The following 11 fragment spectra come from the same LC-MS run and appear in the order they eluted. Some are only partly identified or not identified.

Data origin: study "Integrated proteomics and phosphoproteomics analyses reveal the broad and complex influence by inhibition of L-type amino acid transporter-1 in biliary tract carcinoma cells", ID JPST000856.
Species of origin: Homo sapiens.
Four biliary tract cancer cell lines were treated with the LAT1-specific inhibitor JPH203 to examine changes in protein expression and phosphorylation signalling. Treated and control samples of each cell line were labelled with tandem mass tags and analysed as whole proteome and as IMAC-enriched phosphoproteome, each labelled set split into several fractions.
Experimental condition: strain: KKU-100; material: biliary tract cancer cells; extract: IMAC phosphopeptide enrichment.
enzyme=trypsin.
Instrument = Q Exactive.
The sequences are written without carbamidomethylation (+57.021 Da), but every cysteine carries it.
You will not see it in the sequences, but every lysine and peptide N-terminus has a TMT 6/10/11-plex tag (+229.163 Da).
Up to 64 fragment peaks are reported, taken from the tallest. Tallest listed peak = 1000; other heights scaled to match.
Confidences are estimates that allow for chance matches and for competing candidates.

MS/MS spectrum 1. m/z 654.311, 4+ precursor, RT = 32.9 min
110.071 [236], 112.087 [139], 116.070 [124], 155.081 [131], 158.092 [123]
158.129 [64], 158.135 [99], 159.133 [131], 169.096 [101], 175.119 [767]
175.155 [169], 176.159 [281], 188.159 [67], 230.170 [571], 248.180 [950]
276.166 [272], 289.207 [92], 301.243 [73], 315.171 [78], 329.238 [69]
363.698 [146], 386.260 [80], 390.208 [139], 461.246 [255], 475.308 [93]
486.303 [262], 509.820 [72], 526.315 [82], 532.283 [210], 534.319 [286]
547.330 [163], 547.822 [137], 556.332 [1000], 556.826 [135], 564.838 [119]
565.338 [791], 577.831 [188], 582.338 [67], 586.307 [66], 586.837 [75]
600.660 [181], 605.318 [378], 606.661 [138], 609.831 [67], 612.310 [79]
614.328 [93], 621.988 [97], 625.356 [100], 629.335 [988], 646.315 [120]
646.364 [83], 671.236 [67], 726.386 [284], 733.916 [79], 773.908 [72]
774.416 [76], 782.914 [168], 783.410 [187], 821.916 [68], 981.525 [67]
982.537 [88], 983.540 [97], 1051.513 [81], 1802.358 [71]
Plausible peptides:
  KRHS(ph)S(ph)TGDSADAGPPAAGSAR 35%
  KRHS(ph)STGDS(ph)ADAGPPAAGSAR 25%
  KRHS(ph)ST(ph)GDSADAGPPAAGSAR 25%
The peaks do not settle the modification site.
Species: Homo sapiens; Neutral mass: 2613.215 Da
Interpreted peaks, assuming the first: 110.071 imm(H), 112.087 imm(R-NH3), 158.092 y1-NH3+, 175.119 y1+, 230.170 intact tag, 315.171 y7++, 363.698 y8++, 390.208 y4+, 461.246 y5+, 475.308 b4-H3PO4++, 532.283 y6+, 612.310 y7-NH3+, 629.335 y7+, 726.386 y8+, 783.410 y9+

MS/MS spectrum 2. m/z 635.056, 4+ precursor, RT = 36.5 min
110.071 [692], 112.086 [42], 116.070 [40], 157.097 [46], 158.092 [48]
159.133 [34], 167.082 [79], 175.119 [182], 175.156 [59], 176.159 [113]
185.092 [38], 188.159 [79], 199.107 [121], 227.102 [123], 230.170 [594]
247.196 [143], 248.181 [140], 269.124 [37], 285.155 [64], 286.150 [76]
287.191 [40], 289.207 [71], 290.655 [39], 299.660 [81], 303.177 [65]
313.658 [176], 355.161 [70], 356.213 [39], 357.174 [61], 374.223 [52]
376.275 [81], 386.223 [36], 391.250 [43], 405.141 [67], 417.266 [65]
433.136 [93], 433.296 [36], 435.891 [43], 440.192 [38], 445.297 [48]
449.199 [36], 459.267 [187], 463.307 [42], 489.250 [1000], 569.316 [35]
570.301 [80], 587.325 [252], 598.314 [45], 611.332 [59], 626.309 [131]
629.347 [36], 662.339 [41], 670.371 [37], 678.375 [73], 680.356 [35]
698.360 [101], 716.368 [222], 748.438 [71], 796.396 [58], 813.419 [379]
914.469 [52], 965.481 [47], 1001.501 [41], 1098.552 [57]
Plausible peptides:
  GSDHSSDKS(ph)PSTPEQGVQR 45%
  GSDHSS(ph)DKSPSTPEQGVQR 45%
  GSDHS(ph)SDKSPSTPEQGVQR 5%
The peaks do not settle the modification site.
Species: Homo sapiens; Neutral mass: 2536.195 Da
Interpreted peaks, assuming the first: 110.071 imm(H), 112.086 imm(R-NH3), 157.097 int GV, 158.092 y1-NH3+, 167.082 int PS-H2O, 175.119 y1+, 185.092 int PS, 199.107 int TP, 227.102 int PE, 230.170 intact tag, 285.155 int QGV, 286.150 y2-NH3+, 287.191 b1+, 303.177 y2+, 313.658 b4++, 355.161 int PEQ, 356.213 b2-H2O+, 357.174 b5++, 374.223 b2+, 449.199 b7-H2O++, 459.267 y4+, 489.250 b3+, 570.301 y5-NH3+, 587.325 y5+, 598.314 a4+, 626.309 b4+, 698.360 y6-H2O+, 716.368 y6+, 796.396 y7-NH3+, 813.419 y7+, 914.469 y8+, 1001.501 y9+, 1098.552 y10+

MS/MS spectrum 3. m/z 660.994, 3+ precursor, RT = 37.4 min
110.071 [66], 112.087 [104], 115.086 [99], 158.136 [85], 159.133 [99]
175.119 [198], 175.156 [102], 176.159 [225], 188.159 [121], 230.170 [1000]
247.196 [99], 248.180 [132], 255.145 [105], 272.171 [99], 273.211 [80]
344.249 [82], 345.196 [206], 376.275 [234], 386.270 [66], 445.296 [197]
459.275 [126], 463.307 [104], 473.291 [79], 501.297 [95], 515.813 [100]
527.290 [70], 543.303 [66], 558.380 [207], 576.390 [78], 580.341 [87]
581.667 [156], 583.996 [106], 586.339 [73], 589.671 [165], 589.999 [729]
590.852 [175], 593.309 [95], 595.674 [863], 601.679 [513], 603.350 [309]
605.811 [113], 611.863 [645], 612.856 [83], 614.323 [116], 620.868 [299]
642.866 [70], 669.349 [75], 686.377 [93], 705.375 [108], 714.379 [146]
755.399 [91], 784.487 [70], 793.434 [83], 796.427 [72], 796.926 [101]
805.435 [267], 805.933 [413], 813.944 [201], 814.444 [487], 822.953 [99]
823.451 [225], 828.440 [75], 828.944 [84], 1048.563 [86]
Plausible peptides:
  DRANS(ph)TQS(ph)RLSK 45%
  DRANS(ph)T(ph)QSRLSK 20%
  DRANS(ph)TQSRLS(ph)K 15%
The peaks do not settle the modification site.
Species: Homo sapiens; Neutral mass: 1979.960 Da
Interpreted peaks, assuming the first: 112.087 imm(R-NH3), 230.170 intact tag, 345.196 b1+, 376.275 y1+, 445.296 y2-H2O+, 463.307 y2+, 501.297 b2+, 515.813 y7-H3PO4++, 558.380 y3-H2O+, 576.390 y3+, 669.349 b4-NH3+, 686.377 b4+, 755.399 b5-H3PO4+

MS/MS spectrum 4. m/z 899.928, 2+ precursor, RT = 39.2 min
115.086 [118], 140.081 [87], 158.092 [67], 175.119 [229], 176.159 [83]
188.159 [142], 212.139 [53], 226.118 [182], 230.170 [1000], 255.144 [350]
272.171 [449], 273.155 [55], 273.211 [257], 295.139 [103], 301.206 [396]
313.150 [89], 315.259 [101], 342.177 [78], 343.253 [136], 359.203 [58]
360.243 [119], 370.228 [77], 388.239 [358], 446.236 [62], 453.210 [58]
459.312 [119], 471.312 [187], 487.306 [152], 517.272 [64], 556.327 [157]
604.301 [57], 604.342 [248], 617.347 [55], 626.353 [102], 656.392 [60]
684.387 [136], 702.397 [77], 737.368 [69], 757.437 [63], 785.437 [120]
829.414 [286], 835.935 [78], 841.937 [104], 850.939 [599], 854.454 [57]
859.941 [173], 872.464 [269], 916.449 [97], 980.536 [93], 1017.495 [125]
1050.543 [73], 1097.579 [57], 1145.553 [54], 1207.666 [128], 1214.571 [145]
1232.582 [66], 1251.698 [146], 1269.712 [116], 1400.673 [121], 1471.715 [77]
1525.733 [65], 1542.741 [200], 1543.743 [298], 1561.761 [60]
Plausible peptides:
  ASVS(ph)QTSPQSASSPR 98%
Calculated monoisotopic mass: 1797.8461 Da; Matched intensity: 65%; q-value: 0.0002; Species: Homo sapiens; Neutral mass: 1797.841 Da
Interpreted peaks: 158.092 y1-NH3+, 175.119 y1+, 226.118 int PQ, 230.170 intact tag, 255.144 y2-NH3+, 272.171 y2+, 273.211 a1+, 295.139 int SPQ-H2O, 301.206 b1+, 313.150 int SPQ, 342.177 y3-NH3+, 359.203 y3+, 360.243 a2+, 370.228 b2-H2O+, 388.239 b2+, 446.236 y4+, 459.312 a3+, 487.306 b3+, 517.272 y5+, 556.327 b4-H3PO4+, 604.301 y6+, 684.387 b5-H3PO4+, 785.437 b6-H3PO4+, 829.414 y8+, 850.939 parent-H3PO4++, 872.464 b7-H3PO4+, 916.449 y9+, 1017.495 y10+, 1097.579 b9-H3PO4+, 1145.553 y11+, 1214.571 y12-H3PO4+, 1400.673 y14-H3PO4+

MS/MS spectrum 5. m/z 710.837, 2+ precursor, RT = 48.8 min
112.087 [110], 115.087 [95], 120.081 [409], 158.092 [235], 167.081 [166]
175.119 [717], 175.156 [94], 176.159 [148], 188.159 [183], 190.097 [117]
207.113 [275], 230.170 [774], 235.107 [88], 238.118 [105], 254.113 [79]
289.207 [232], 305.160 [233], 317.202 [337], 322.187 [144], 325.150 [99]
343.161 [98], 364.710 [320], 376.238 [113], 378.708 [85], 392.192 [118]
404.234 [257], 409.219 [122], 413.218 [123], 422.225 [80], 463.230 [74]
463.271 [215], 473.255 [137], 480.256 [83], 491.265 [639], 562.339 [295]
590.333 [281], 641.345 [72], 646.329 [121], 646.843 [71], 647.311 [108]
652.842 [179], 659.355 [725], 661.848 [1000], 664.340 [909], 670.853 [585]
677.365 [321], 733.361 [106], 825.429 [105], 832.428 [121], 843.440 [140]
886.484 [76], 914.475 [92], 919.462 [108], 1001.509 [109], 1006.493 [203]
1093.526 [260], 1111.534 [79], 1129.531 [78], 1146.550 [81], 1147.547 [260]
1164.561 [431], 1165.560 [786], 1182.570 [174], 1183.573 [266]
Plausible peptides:
  SSSVS(ph)PSASFR 98%
Calculated monoisotopic mass: 1419.6598 Da; Matched intensity: 64%; Species: Homo sapiens; Neutral mass: 1419.659 Da
Interpreted peaks: 112.087 imm(R-NH3), 120.081 imm(F), 158.092 y1-NH3+, 175.119 y1+, 207.113 int SF-CO, 230.170 intact tag, 235.107 int SF, 289.207 a1+, 305.160 y2-NH3+, 317.202 b1+, 322.187 y2+, 343.161 int PSAS, 376.238 a2+, 392.192 y3-NH3+, 404.234 b2+, 409.219 y3+, 463.230 y4-NH3+, 463.271 a3+, 473.255 b3-H2O+, 480.256 y4+, 491.265 b3+, 562.339 a4+, 590.333 b4+, 646.329 y6-H2O+, 647.311 y6-NH3+, 659.355 b5-H3PO4+, 661.848 parent-H3PO4++, 664.340 y6+, 733.361 y7-H3PO4+, 832.428 y8-H3PO4+, 843.440 b7-H3PO4+, 914.475 b8-H3PO4+, 919.462 y9-H3PO4+, 1001.509 b9-H3PO4+, 1006.493 y10-H3PO4+

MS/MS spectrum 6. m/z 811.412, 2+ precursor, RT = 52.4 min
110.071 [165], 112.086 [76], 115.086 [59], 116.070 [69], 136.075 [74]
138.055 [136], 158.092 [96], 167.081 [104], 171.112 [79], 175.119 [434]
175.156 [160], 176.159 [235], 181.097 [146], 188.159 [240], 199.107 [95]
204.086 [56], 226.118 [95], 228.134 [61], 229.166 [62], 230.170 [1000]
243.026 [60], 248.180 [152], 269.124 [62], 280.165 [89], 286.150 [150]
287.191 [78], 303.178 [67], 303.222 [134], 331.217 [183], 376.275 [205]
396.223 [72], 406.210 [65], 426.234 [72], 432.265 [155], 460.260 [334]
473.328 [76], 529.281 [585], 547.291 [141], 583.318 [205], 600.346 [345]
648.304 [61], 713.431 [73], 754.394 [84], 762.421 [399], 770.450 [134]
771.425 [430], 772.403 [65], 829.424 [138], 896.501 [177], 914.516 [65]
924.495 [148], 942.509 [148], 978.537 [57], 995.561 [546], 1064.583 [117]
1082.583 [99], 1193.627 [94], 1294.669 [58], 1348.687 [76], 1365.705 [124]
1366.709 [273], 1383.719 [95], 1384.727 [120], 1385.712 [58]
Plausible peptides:
  TES(ph)PQGLPTVQR 99%
Calculated monoisotopic mass: 1620.8075 Da; Matched intensity: 59%; Species: Homo sapiens; Neutral mass: 1620.809 Da
Interpreted peaks: 112.086 imm(R-NH3), 158.092 y1-NH3+, 171.112 int GL, 175.119 y1+, 181.097 int PT-H2O, 199.107 int PT, 226.118 int PQ, 228.134 int VQ, 230.170 intact tag, 286.150 y2-NH3+, 303.178 y2+, 303.222 a1+, 331.217 b1+, 396.223 int PQGL, 426.234 int PTVQ, 432.265 a2+, 460.260 b2+, 529.281 b3-H3PO4+, 583.318 y5-NH3+, 600.346 y5+, 713.431 y6+, 754.394 b5-H3PO4+, 762.421 parent-H3PO4++, 770.450 y7+, 924.495 b7-H3PO4+, 978.537 y9-NH3+, 995.561 y9+, 1064.583 y10-H3PO4+, 1193.627 y11-H3PO4+

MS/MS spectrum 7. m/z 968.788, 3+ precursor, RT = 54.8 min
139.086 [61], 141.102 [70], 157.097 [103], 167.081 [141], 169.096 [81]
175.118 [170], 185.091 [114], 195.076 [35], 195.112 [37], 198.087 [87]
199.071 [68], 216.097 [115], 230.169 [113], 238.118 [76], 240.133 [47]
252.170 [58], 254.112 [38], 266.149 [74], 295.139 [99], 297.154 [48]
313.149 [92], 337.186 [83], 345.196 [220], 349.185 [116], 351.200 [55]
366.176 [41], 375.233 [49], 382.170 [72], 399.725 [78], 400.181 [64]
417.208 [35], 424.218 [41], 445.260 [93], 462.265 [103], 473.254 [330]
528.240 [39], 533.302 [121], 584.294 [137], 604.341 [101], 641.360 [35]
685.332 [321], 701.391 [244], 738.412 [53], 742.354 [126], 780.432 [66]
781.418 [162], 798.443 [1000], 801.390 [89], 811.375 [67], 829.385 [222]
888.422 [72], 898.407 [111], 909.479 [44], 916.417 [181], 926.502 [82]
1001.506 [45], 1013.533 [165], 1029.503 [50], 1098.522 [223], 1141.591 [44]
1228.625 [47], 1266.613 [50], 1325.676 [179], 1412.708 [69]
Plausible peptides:
  DQPDGSSLS(ph)PAQSPSQSQPPAASSLR 98%
Calculated monoisotopic mass: 2903.3501 Da; Matched intensity: 89%; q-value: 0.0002; Species: Homo sapiens; Neutral mass: 2903.342 Da
Interpreted peaks: 141.102 int PA-CO, 157.097 int SP-CO, 167.081 int SP-H2O, 169.096 int PA, 175.118 y1+, 185.091 int SP, 195.112 int PP, 198.087 int QS-H2O, 216.097 int QS, 230.169 intact tag, 240.133 int PAA, 266.149 int PPA, 295.139 int QSP-H2O, 297.154 int PAQ, 313.149 int QSP, 337.186 int PPAA, 345.196 b1+, 351.200 y7++, 375.233 y3+, 399.725 y8++, 400.181 int QSPS, 424.218 int PPAAS, 445.260 a2+, 462.265 y4+, 473.254 b2+, 528.240 int PSQSQ, 533.302 y5+, 604.341 y6+, 685.332 b4+, 701.391 y7+, 742.354 b5+, 780.432 y8-H2O+, 781.418 y8-NH3+, 798.443 y8+, 801.390 a6+, 811.375 b6-H2O+, 829.385 b6+, 888.422 a7+, 898.407 b7-H2O+, 909.479 y9-NH3+, 916.417 b7+, 926.502 y9+, 1001.506 a8+, 1013.533 y10+, 1029.503 b8+, 1098.522 b9-H3PO4+, 1141.591 y11+, 1228.625 y12+, 1266.613 b11-H3PO4+, 1325.676 y13+, 1412.708 y14+

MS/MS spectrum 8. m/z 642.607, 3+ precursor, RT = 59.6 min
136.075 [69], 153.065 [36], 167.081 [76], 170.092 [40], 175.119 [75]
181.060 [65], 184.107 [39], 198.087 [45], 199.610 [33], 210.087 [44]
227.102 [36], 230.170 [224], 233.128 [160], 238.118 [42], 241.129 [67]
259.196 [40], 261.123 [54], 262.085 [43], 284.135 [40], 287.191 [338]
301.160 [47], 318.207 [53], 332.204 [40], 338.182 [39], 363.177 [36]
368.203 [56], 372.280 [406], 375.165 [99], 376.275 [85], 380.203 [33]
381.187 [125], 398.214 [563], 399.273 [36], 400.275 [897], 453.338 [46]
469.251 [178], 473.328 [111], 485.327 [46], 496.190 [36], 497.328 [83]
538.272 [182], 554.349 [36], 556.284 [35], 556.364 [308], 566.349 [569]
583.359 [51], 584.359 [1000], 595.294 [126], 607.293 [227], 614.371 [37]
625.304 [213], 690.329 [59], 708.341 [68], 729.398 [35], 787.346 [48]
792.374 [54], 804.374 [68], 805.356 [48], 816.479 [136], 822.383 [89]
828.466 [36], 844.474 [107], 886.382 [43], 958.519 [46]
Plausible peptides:
  GLPSPYNM(ox)S(ph)SAPGS(ph)R 90%
  GLPSPYNM(ox)SS(ph)APGS(ph)R 10%
The peaks do not settle the modification site.
Calculated monoisotopic mass: 1924.7994 Da; Matched intensity: 68%; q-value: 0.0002; Species: Homo sapiens; Neutral mass: 1924.799 Da
Interpreted peaks, assuming the first: 136.075 imm(Y), 175.119 y1+, 199.610 y4-H3PO4++, 230.170 intact tag, 233.128 int PY-CO, 259.196 a1+, 261.123 int PY, 262.085 int NM(ox), 287.191 b1+, 301.160 y3-H3PO4+, 372.280 a2+, 375.165 int PYN, 398.214 y4-H3PO4+, 400.275 b2+, 469.251 y5-H3PO4+, 496.190 y4+, 497.328 b3+, 556.284 y6-H3PO4+, 556.364 a4+, 566.349 b4-H2O+, 584.359 b4+, 816.479 a6+, 844.474 b6+, 958.519 b7+

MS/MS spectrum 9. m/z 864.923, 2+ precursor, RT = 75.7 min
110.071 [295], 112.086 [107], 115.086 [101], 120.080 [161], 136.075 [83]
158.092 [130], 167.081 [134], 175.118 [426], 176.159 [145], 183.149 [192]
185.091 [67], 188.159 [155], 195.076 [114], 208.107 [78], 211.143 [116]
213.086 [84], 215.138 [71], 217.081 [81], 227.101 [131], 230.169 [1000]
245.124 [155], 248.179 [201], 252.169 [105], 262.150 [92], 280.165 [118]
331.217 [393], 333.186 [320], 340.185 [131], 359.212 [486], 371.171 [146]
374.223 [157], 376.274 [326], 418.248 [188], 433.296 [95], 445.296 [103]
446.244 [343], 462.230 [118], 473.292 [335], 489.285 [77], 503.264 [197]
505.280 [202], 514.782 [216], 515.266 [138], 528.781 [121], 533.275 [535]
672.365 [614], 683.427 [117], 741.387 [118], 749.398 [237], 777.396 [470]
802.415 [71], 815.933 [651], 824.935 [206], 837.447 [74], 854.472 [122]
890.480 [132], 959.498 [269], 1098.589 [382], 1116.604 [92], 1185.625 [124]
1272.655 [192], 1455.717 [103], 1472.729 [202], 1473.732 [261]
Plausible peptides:
  ESSPFLS(ph)PLEASR 99%
Calculated monoisotopic mass: 1727.8334 Da; Matched intensity: 65%; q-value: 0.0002; Species: Homo sapiens; Neutral mass: 1727.831 Da
Interpreted peaks: 112.086 imm(R-NH3), 120.080 imm(F), 158.092 y1-NH3+, 167.081 int SP-H2O, 175.118 y1+, 183.149 int PL-CO, 185.091 int SP, 211.143 int PL, 230.169 intact tag, 245.124 y2-NH3+, 262.150 y2+, 331.217 a1+, 333.186 y3+, 340.185 int PLE, 359.212 b1+, 418.248 a2+, 446.244 b2+, 462.230 y4+, 505.280 a3+, 515.266 b3-H2O+, 533.275 b3+, 672.365 y6+, 741.387 y7-H3PO4+, 749.398 a5+, 777.396 b5+, 815.933 parent-H3PO4++, 854.472 y8-H3PO4+, 890.480 b6+, 959.498 b7-H3PO4+, 1098.589 y10-H3PO4+, 1185.625 y11-H3PO4+, 1272.655 y12-H3PO4+

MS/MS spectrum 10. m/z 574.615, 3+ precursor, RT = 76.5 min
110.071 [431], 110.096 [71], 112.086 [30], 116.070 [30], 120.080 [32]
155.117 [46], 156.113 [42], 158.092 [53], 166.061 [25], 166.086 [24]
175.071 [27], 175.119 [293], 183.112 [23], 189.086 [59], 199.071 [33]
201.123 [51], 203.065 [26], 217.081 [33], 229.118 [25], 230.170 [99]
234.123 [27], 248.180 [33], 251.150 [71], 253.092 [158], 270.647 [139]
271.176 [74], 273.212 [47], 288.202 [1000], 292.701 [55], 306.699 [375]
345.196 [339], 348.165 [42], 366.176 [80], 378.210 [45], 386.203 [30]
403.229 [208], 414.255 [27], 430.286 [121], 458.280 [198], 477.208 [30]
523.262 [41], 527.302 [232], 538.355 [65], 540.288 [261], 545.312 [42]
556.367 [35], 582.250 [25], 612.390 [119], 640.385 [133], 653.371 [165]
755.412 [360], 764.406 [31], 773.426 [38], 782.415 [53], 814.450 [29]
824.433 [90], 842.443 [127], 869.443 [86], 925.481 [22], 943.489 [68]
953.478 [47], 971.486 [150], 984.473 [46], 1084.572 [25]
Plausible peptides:
  DIS(ph)LDSELHDLR 99%
Calculated monoisotopic mass: 1720.8236 Da; Matched intensity: 77%; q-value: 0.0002; Species: Homo sapiens; Neutral mass: 1720.823 Da
Interpreted peaks: 110.071 imm(H), 112.086 imm(R-NH3), 158.092 y1-NH3+, 175.071 int DS-CO, 175.119 y1+, 189.086 int SE-CO, 199.071 int SE-H2O, 201.123 int LD-CO, 203.065 int DS, 217.081 int SE, 229.118 int LD, 230.170 intact tag, 251.150 int LH, 253.092 int HD, 270.647 y4++, 271.176 y2-NH3+, 288.202 y2+, 345.196 b1+, 366.176 int LHD, 386.203 y3-NH3+, 403.229 y3+, 430.286 a2+, 458.280 b2+, 523.262 y4-NH3+, 527.302 b3-H3PO4+, 540.288 y4+, 640.385 b4-H3PO4+, 653.371 y5+, 755.412 b5-H3PO4+, 764.406 y6-H2O+, 782.415 y6+, 842.443 b6-H3PO4+, 869.443 y7+, 971.486 b7-H3PO4+, 984.473 y8+, 1084.572 b8-H3PO4+

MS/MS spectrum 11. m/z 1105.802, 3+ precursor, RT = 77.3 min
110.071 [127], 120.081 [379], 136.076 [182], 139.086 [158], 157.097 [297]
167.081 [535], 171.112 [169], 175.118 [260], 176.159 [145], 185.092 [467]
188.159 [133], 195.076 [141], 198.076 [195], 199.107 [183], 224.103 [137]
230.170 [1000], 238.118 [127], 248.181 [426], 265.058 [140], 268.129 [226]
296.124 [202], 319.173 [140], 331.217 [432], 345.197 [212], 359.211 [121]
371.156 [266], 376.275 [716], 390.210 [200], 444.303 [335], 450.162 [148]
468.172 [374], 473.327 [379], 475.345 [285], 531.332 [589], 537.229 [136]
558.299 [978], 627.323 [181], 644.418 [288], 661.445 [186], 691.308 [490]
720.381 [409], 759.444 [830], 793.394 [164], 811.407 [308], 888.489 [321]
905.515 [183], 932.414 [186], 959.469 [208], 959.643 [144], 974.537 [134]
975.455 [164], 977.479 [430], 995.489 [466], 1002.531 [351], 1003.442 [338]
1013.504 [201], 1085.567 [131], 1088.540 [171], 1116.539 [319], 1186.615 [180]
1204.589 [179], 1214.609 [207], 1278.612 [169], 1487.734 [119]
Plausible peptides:
  TISIDENM(ox)EPS(ph)PTGDFYPSPSS(ph)PAAGSR 75%
  TISIDENM(ox)EPSPT(ph)GDFYPSPSS(ph)PAAGSR 10%
  TISIDENM(ox)EPSPTGDFY(ph)PSPSS(ph)PAAGSR 10%
The peaks do not settle the modification site.
Species: Homo sapiens; Neutral mass: 3314.384 Da
Interpreted peaks, assuming the first: 120.081 imm(F), 136.076 imm(Y), 175.118 y1+, 230.170 intact tag, 319.173 y3+, 331.217 b1+, 371.156 int PTGD, 390.210 y4+, 444.303 b2+, 531.332 b3+, 558.299 y6+, 627.323 y7-H3PO4+, 644.418 b4+, 759.444 b5+, 811.407 y9-H3PO4+, 888.489 b6+, 974.537 a7+, 995.489 y11-H3PO4+, 1002.531 b7+, 1085.567 b8-CH4SO+, 1214.609 b9-CH4SO+, 1278.612 b9+